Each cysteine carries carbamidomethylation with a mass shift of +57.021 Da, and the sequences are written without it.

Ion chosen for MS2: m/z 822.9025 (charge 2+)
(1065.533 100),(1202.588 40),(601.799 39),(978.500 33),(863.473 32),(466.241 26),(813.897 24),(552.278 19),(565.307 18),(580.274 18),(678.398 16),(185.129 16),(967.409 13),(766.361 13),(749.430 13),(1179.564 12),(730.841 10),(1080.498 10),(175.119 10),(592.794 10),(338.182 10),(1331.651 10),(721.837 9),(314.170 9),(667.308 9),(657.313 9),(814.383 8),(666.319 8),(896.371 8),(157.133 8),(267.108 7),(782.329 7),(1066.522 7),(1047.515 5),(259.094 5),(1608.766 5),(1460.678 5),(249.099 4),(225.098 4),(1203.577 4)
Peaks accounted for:
m/z 157.133: a2
m/z 175.119: y1
m/z 185.129: b2
m/z 225.098: HS internal
m/z 249.099: EH-H2O internal
m/z 259.094: EE internal
m/z 267.108: EH internal
m/z 314.170: b3
m/z 338.182: y2
m/z 466.241: y3
m/z 552.278: a5
m/z 565.307: y4
m/z 580.274: b5
m/z 592.794: y10-H2O++
m/z 601.799: y10++
m/z 657.313: y11-H2O++
m/z 666.319: y11++
m/z 667.308: b6
m/z 678.398: y5
m/z 721.837: y12-H2O++
m/z 730.841: y12++
m/z 749.430: y6
m/z 766.361: y13++
m/z 782.329: b7
m/z 813.897: precursor-H2O++
m/z 814.383: precursor-NH3++
m/z 863.473: y7
m/z 896.371: b8
m/z 967.409: b9
m/z 978.500: y8
m/z 1047.515: y9-H2O
m/z 1065.533: y9
m/z 1080.498: b10
m/z 1179.564: b11
m/z 1202.588: y10
m/z 1460.678: y12
Leading candidate: LAEEHSDNALVQYR, almost certain, 99%
Chemical formula: C70H109N21O25
Calculated monoisotopic mass: 1643.7903 Da
Error: +0.1 ppm
Matched intensity: 96%
Precursor neutral mass: 1643.790 Da
Order not fixed by the main ion series: none

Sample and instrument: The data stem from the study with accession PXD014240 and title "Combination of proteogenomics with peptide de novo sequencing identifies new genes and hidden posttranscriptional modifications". Species of origin: Sordaria macrospora. Recorded for this sample: strain: R19027 (wild type); genotype: wild type; genome: PRJNA391581; material: mycelium; time: 7 days; medium: BMM liquid medium; method: trypsin digestion, pH 8. The proteins were cleaved with trypsin.